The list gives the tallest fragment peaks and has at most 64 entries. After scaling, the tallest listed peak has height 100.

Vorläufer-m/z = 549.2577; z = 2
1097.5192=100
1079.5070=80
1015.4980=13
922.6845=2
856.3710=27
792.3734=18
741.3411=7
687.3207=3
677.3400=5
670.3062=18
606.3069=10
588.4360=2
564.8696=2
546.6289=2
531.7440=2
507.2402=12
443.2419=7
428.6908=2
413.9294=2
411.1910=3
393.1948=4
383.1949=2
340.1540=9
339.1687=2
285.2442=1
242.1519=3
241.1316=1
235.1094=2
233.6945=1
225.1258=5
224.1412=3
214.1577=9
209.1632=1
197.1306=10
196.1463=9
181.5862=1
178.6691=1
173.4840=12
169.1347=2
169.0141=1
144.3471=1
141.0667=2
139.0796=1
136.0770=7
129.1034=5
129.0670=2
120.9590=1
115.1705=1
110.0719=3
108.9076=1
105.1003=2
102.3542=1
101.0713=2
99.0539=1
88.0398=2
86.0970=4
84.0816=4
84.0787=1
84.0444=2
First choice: QLDAYNARM(ox) (99%)
Modified residues: oxidation on M9
Chemical formula: C45H72N14O16S
Precursor mass error: +3.4 ppm
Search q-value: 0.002
Order not shown by the fragments: Q1-L2, A7-M9
Ions assigned: precursor = 1097.52; y7 = 856.37; y5 = 670.31; y7-CH4SO = 792.37; y4 = 507.24; y5-CH4SO = 606.31; a2 = 214.16; b3-NH3 = 340.15; y6 = 741.34; Y immonium = 136.08; y4-CH4SO = 443.24; y6-CH4SO = 677.34; b2-NH3 = 225.13; y3 = 393.19; L/I immonium = 86.10; b4-NH3 = 411.19; b2 = 242.15; b2-H2O = 224.14; b6-H2O = 687.32; Q-NH3 immonium = 84.04; b3-H2O = 339.17; D immonium = 88.04; y7^2+ = 428.69; a1 = 101.07

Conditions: The sample derives from Homo sapiens. Sample conditions: run type: fraction series; strain: SK-N-MC expressing HLA-A*02:01; material: cells; health: Ewing sarcoma; treatment: untreated; extract: HLA class I peptides (bb7.2 immunoprecipitation); fraction: 5. Note that the peptides were measured with no protease digestion. Mass spectrometer used: Orbitrap Fusion.